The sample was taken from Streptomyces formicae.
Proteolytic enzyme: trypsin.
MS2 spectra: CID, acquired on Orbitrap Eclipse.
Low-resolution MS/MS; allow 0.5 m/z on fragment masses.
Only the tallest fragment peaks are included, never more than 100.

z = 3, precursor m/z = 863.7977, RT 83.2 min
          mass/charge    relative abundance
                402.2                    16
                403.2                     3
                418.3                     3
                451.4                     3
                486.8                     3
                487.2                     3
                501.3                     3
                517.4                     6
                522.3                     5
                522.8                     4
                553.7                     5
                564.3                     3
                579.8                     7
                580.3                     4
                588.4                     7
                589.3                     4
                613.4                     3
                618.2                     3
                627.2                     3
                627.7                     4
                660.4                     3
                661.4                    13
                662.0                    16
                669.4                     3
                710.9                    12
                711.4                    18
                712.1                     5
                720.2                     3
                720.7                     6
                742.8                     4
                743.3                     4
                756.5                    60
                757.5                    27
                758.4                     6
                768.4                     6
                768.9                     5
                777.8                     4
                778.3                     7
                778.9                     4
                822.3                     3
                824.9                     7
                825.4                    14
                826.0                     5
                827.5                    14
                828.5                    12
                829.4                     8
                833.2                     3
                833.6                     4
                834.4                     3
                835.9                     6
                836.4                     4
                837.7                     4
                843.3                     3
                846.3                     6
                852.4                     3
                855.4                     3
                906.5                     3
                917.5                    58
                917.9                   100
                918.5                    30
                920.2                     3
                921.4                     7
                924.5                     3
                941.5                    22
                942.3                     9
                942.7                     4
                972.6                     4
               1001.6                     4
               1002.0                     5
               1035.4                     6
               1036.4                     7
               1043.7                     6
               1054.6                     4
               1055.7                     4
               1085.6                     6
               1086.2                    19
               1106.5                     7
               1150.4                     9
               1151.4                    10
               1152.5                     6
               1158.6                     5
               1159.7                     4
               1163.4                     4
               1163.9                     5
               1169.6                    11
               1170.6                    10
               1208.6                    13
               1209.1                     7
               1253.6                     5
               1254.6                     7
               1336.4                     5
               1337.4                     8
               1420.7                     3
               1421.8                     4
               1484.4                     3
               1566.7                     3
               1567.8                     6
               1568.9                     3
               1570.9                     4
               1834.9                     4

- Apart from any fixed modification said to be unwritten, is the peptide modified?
  Yes, modified as follows: a TMTpro tag on the N-terminus.

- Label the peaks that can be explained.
  m/z 402.2: y3
m/z 403.2: y3 isotope
m/z 418.3: b1
m/z 501.3: y4
m/z 517.4: b2
m/z 588.4: y5
m/z 661.4: b10^2
m/z 710.9: b11^2
m/z 756.5: y7
m/z 757.5: y7 isotope
m/z 825.4: b13^2
m/z 827.5: y8
m/z 917.9: b15^2
m/z 924.5: y9-17
m/z 941.5: y9
m/z 942.3: y9 isotope
m/z 972.6: b7
m/z 1001.6: b17^2
m/z 1043.7: b8
m/z 1054.6: y10
m/z 1151.4: b20^2
m/z 1158.6: b9
m/z 1159.7: b9 isotope
m/z 1169.6: y11
m/z 1170.6: y11 isotope
m/z 1208.6: b21^2
m/z 1420.7: b11

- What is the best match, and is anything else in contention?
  {"(+304.21)-LVTGPEAADYVDINAPASVNIR": "99%"}

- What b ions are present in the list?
  b1, b2, b7, b8, b9, b10, b11, b13, b15, b17, b20 and b21.

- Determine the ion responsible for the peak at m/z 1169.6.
  You are looking at y11 at m/z 1169.6, which corresponds to the last 11 residues (DINAPASVNIR), charge 1+.

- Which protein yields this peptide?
  Fructose-1,6-bisphosphatase (KY5_5173c, A0A291QEP9), residues 140 to 161.

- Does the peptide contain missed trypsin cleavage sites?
  No missed cleavages.